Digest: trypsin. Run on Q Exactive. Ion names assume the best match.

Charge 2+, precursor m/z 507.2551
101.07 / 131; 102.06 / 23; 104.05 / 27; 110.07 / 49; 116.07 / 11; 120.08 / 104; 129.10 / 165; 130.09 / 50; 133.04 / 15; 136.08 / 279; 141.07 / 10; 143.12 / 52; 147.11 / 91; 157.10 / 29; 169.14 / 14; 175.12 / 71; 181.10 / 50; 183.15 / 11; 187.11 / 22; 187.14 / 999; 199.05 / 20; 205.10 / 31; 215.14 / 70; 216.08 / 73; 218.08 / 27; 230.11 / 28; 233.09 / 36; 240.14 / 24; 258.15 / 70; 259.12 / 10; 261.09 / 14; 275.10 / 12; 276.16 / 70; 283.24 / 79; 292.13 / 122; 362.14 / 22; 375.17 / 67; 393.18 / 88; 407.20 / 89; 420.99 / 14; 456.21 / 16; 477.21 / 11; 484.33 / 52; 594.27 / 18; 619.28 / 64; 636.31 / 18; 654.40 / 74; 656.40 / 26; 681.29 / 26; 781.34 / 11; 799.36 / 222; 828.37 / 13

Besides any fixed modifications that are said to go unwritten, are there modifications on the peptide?
Modifications to report: none.

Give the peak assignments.
147.11	y(1)+
276.16	y(2)+
407.20	y(3)+
636.31	y(5)+
799.36	y(6)+
215.14	b(2)+
129.10	y(1)-H2O+
130.09	y(1)-NH3+
258.15	y(2)-H2O+
619.28	y(5)-NH3+
187.14	a(2)+
205.10	int. TM-CO
230.11	int. QT
233.09	int. TM
261.09	int. ME
292.13	int. YQ
362.14	int. TME
375.17	int. YQT-H2O
393.18	int. YQT
101.07	imm(Q)
102.06	imm(E)
104.05	imm(M)
136.08	imm(Y)

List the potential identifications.
TIYQTMEK
Confidence: near certain, 99%